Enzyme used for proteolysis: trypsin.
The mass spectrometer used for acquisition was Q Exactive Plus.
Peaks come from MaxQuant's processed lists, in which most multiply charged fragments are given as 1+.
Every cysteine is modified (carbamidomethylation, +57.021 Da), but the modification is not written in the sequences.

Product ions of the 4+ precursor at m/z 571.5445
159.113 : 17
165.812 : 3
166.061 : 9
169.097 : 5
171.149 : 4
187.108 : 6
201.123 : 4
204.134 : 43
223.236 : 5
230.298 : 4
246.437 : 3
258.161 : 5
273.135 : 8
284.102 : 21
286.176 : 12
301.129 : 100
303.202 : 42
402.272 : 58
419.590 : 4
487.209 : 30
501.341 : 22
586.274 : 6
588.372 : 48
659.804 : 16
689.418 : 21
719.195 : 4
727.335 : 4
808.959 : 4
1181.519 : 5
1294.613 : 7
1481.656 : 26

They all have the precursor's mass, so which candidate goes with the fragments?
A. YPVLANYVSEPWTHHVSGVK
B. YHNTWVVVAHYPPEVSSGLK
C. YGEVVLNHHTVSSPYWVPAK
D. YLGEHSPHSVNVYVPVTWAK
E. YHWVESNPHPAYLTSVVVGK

Option E: YHWVESNPHPAYLTSVVVGK. Count the b and y ions that match: 1 for A, 2 for B, 0 for C, 0 for D and 11 for E.

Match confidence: very strong
Ions assigned: y(2) = 204.134, y(3) = 303.202, y(4) = 402.272, y(5) = 501.341, y(6) = 588.372, y(7) = 689.418, b(2) = 301.129, b(3) = 487.209, b(4) = 586.274, b(11)^2 = 659.804, b(12) = 1481.656, y(2)-NH3 = 187.108, y(3)-NH3 = 286.176, a(2) = 273.135, int(PA) = 169.097